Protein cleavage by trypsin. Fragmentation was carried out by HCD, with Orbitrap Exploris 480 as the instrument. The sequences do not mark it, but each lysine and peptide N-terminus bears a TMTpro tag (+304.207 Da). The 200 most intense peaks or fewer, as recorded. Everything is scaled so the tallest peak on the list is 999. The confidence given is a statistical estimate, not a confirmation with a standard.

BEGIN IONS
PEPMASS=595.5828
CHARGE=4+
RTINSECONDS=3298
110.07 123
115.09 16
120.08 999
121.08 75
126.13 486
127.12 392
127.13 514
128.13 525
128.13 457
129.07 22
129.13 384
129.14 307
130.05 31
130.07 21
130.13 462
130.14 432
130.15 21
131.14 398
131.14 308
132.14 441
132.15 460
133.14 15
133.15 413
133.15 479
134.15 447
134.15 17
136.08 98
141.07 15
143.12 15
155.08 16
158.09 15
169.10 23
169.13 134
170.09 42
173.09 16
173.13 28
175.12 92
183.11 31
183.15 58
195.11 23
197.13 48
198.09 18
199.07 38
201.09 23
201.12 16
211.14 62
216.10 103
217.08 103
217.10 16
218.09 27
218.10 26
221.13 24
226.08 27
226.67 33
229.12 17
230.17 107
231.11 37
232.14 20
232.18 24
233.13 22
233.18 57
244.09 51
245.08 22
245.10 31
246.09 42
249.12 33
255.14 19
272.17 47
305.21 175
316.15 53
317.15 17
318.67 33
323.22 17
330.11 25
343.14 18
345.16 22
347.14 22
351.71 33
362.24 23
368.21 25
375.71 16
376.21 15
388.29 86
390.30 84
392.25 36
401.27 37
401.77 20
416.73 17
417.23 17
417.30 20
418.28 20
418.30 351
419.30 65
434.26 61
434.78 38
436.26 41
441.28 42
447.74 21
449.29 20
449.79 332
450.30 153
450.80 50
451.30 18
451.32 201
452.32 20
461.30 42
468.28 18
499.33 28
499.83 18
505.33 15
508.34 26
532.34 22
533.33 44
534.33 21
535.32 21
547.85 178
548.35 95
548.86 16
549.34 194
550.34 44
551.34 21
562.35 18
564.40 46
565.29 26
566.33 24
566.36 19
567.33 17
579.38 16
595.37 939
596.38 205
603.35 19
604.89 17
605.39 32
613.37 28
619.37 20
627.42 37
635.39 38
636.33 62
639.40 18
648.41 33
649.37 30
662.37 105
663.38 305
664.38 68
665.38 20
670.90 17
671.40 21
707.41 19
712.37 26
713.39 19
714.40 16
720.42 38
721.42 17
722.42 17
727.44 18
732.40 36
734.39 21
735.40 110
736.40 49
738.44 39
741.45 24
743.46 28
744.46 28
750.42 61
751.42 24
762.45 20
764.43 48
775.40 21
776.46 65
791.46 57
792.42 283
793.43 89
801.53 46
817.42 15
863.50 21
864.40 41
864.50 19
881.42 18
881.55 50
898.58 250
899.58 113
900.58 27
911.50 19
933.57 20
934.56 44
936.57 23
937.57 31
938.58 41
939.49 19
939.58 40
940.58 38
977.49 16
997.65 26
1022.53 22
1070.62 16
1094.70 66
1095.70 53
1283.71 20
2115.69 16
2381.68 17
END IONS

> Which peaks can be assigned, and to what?
120.08 imm. F, 121.08 imm. F isotope, 126.13 tag reporter, 127.12 tag reporter, 127.13 tag reporter, 128.13 tag reporter, 128.13 tag reporter, 129.13 tag reporter, 129.14 tag reporter, 130.13 tag reporter, 130.14 tag reporter, 130.15 tag reporter, 131.14 tag reporter, 131.14 tag reporter, 132.14 tag reporter, 132.15 tag reporter, 133.14 tag reporter, 133.15 tag reporter, 133.15 tag reporter, 134.15 tag reporter, 134.15 tag reporter, 158.09 y1-NH3, 169.13 int. PV-CO, 175.12 y1, 195.11 int. PP, 197.13 int. PV, 198.09 int. TN-H2O, 216.10 int. TN, 217.10 int. TN isotope, 218.10 int. MN-CO, 221.13 int. FT-CO, 226.08 int. NE-H2O, 231.11 int. FT-H2O, 244.09 int. NE, 246.09 int. MN, 249.12 int. FT, 255.14 y2-NH3, 272.17 y2, 305.21 cleaved tag, 343.14 int. NMP, 347.14 int. TNM, 390.30 a1, 401.27 y4++, 401.77 y4++ isotope, 418.30 b1, 419.30 b1 isotope, 441.28 y5-NH3++, 449.79 y5++, 450.30 y5++ isotope, 450.80 y5++ 2nd isotope, 451.30 y5++ 3rd isotope, 499.33 y6++, 499.83 y6++ isotope, 547.85 y7++, 548.35 y7++ isotope, 548.86 y7++ 2nd isotope, 549.34 b2, 550.34 b2 isotope, 551.34 b2 2nd isotope, 613.37 y8++, 627.42 int. PPK, 635.39 a3, 663.38 b3, 664.38 b3 isotope, 764.43 a4, 775.40 b4-NH3, 792.42 b4, 793.43 b4 isotope, 801.53 y4, 881.55 y5-NH3, 898.58 y5, 899.58 y5 isotope, 900.58 y5 2nd isotope, 911.50 a5, 939.49 b5, 997.65 y6, 1022.53 b6-H2O, 1094.70 y7, 1095.70 y7 isotope

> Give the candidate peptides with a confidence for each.
LMNEFTNMPVPPKPR - 99%